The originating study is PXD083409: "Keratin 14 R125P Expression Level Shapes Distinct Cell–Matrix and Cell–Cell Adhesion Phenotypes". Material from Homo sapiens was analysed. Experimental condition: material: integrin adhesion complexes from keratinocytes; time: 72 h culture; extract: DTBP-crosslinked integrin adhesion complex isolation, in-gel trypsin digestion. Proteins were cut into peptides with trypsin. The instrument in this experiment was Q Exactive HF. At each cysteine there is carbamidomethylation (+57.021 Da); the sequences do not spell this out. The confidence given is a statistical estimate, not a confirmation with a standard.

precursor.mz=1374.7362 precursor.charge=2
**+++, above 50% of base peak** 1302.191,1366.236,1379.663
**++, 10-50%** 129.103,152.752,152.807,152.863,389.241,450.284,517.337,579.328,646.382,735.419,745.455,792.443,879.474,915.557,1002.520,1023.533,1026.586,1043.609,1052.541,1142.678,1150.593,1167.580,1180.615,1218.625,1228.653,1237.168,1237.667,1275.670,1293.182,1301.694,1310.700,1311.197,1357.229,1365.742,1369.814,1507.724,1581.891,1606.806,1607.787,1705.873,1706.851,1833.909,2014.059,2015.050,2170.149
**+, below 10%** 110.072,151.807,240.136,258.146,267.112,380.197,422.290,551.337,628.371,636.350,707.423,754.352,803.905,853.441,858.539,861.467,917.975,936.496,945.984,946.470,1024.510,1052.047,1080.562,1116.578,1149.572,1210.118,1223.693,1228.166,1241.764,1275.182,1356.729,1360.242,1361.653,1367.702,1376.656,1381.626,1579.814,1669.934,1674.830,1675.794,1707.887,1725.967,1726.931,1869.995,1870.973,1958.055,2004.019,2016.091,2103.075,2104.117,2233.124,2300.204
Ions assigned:
389.241 y3 +LEK
517.337 y4 +K
646.382 y5 +E
745.455 y6 +V
858.539 y7 +L
915.557 y8 +G
1043.609 y9 +Q
1142.678 y10 +V
1241.764 y11 +V
1369.814 y13 +GA
1581.891 y15 +PD
1725.967 y17 +GS
1869.995 y19 +GS
2014.059 y21 +GS
2170.149 y23 +GV
1218.625 y25++ +HE
1275.182 y26++ +L
1310.700 y27++ +A
450.284 b4
579.328 b5 +E
636.350 b6 +G
735.419 b7 +V
792.443 b8 +G
879.474 b9 +S
936.496 b10 +G
1023.533 b11 +S
1080.562 b12 +G
1167.580 b13 +S
1379.663 b15 +PD
1507.724 b17 +GA
754.352 b17++
1606.806 b18 +V
803.905 b18++
1705.873 b19 +V
853.441 b19++
1833.909 b20 +Q
945.984 b21++ +G
2004.019 b22 +L
1002.520 b22++
2103.075 b23 +V
1052.047 b23++
1116.578 b24++ +E
1180.615 b25++ +K
1237.168 b26++ +L
1301.694 b27++ +E
129.103 y1-H2O
258.146 y2-H2O
628.371 y5-H2O
1026.586 y9-NH3
1210.118 y25-NH3++
1302.191 y27-NH3++
861.467 b9-H2O
1149.572 b13-H2O
1361.653 b15-H2O
1228.166 b26-H2O++
1228.653 b26-NH3++
1293.182 b27-NH3++
422.290 a4
551.337 a5
707.423 a7
1365.742 parent-H2O++
1366.236 parent-NH3++
267.112 int. HE
380.197 int. LHE
110.072 imm. H
1052.541 b23++ M+1
1237.667 b26++ M+1
1311.197 y27++ M+1
2015.050 y21 M+1
Candidate sequences:
#1 KALHEGVGSGSGSPDGAVVQGLVEKLEK [99%]
Modifications: none
Elemental formula: C118H198N34O41
Matched intensity: 80%
Cleavages seen: 25 of 27
Protein match: Laminin subunit gamma-2 (LAMC2, Q13753)
Residues: 795-822
Species: Homo sapiens
Measured neutral mass: 2747.458 Da
Residues the ladder does not order: P14-D15, G16-A17